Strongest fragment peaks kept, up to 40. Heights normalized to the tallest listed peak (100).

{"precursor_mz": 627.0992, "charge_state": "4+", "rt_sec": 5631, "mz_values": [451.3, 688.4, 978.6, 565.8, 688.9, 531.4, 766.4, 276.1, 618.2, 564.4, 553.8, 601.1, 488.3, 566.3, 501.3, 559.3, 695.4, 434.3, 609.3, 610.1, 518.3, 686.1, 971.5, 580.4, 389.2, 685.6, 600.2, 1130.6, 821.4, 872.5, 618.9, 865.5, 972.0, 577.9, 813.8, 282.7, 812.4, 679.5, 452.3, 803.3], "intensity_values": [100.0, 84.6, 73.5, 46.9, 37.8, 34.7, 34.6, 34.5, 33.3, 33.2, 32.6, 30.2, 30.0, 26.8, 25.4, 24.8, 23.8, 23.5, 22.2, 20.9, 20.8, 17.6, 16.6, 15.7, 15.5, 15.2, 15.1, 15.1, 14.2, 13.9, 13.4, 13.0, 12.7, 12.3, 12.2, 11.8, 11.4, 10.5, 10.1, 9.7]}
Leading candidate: [TMTpro]-LLPDEEEPLTQGWEIK[TMTpro]
Confidence: 90%
PTMs: a TMTpro tag on the N-terminus and a TMTpro tag on K16 | Chemical formula: C102[13C]14H183N21[15N]4O35 | Monoisotopic mass: 2504.3660 Da | Precursor error: +0.7 ppm | Bond coverage: 7 of 15 | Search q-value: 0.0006 | From protein: Putative YciO protein, TsaC/YrdC-like protein (KY5_0474, A0A291Q1M2)
Fragment assignments: {"282.7": "y2²⁺", "434.3": "y1-NH3", "451.3": "y1", "452.3": "y1+i", "501.3": "b6²⁺", "531.4": "b2", "564.4": "y2", "679.5": "y9-H2O²⁺", "688.4": "y9²⁺", "813.8": "b12²⁺", "872.5": "b5", "971.5": "b14²⁺", "1130.6": "b7"}

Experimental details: The material is from Streptomyces formicae. Experimental condition: material: whole-cell biomass; medium: SFM agar; time: 5 days growth. The protein sample was treated with trypsin for digestion. Mass spectrometer Orbitrap Eclipse, fragmentation CID. Fragment masses are of low resolution, good to about 0.5 m/z.